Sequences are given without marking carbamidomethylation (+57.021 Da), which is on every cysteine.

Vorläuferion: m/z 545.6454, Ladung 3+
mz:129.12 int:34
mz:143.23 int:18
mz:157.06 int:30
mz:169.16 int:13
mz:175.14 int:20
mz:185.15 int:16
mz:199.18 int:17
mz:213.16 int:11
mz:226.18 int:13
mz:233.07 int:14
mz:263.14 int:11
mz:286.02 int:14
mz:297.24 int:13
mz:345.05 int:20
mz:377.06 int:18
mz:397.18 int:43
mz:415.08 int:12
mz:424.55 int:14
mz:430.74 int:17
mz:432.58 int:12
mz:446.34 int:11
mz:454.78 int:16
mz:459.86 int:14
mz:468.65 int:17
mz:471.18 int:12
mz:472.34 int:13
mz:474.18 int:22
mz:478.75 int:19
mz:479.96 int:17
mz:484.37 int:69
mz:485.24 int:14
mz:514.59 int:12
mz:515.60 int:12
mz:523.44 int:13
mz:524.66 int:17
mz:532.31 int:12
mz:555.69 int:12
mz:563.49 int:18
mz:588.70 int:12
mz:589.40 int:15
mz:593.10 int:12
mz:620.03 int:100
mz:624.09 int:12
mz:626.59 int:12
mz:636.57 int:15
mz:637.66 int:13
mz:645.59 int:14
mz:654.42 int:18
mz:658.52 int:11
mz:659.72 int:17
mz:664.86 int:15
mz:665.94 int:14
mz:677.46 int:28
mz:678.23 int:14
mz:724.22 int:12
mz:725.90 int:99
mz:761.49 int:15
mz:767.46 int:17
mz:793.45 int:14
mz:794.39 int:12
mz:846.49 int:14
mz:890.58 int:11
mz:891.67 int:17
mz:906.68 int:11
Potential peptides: {"IAPDLRPVDLAEAVR": 0.99}
Modified residues: none
Theoretical neutral mass: 1633.9152 Da
Mass error: -0.5 ppm
Intensity explained: 37%
Backbone bonds with an ion: 7 of 14
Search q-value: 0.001
Protein's organism: Methylorubrum extorquens
Precursor neutral mass: 1633.914 Da
Residues the ladder does not order: R6-A11, E12-V14
Peak labels: y1 at 175.14, y4 at 474.18, y10^2+ at 563.49, y11^2+ at 620.03, y12^2+ at 677.46, y13^2+ at 725.90, y13^3+ at 484.37, y14^2+ at 761.49, b2 at 185.15, b4 at 397.18, y1-H2O or a2 at 157.06

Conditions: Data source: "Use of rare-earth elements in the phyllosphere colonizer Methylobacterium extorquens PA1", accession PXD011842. Sample species: Methylorubrum extorquens PA1. The peptides result from digestion with trypsin. MS2 spectra: HCD, acquired on Orbitrap Fusion. Expect fragment mass errors of up to 0.5 m/z.